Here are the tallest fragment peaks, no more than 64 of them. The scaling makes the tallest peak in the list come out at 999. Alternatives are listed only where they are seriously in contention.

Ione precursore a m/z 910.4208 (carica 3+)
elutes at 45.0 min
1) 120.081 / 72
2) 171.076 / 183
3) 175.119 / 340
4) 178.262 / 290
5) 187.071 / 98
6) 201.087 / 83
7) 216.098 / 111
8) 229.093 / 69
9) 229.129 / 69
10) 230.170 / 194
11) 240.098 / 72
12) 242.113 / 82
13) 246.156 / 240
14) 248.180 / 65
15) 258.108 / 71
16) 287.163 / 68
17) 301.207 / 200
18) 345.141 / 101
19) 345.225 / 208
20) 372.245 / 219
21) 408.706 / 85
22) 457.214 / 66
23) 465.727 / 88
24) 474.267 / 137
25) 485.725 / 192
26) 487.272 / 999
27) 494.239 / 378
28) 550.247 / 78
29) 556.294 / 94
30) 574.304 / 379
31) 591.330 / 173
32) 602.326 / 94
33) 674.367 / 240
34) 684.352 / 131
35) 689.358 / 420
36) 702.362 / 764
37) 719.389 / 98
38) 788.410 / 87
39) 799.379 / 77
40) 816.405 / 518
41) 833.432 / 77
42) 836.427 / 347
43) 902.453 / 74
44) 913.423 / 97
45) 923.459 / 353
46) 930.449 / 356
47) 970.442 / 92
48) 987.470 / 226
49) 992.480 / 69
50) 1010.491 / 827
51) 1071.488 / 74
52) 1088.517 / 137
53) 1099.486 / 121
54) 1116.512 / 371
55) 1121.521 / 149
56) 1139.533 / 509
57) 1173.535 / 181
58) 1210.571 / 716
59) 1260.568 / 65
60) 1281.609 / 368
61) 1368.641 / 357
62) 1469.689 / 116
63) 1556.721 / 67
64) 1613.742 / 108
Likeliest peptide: [+229.1629]-AADSQNNGEGSTSAAESSFSQEVAR (confidence 99%)
Mods: a TMT 6/10/11-plex tag on the N-terminus | Chemical formula: C106[13C]4H174N33[15N]O47 | Precursor mass error: +1.1 ppm | Bond coverage: 24 of 24 | Neutral mass: 2728.241 Da | Order taken from the database: none
Peak identities: y1 +R 175.119, y2 +A 246.156, y3 +V 345.225, y4 +E 474.267, y5 +Q 602.326, y6 +S 689.358, y7 +F 836.427, y8 +S 923.459, y9 +S 1010.491, y10 +E 1139.533, y11 +A 1210.571, y12 +A 1281.609, y13 +S 1368.641, y14 +T 1469.689, y15 +S 1556.721, y16 +G 1613.742, b1 +[+229.1629]-A 301.207, b2 +A 372.245, b3 +D 487.272, b4 +S 574.304, b5 +Q 702.362, b6 +N 816.405, b7 +N 930.449, b8 +G 987.470, b9 +E 1116.512, b10 +G 1173.535, b11 +S 1260.568, y2-NH3 229.129, y9-H2O 992.480, y10-H2O 1121.521, b4-H2O 556.294, b5-H2O 684.352, b6-NH3 799.379, b7-NH3 913.423, b8-NH3 970.442, b9-NH3 1099.486, a5 674.367, a6 788.410, a7 902.453, a9 1088.517, int AD 187.071, int AE 201.087, int SQ 216.098, int NN 229.093, int QE-H2O 240.098, int QE 258.108, int SQE 345.141, immonium F 120.081, tag ion 230.170

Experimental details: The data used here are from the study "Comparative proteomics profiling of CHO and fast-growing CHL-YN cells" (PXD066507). Sample: Cricetulus griseus. The sample: tmt channels: CHO-K1-IgG cells, CHL-YN-IgG cells, lung tissue (triplicates); fraction: 24. Cleaved with trypsin. Spectra were recorded on Orbitrap Fusion Lumos using HCD fragmentation.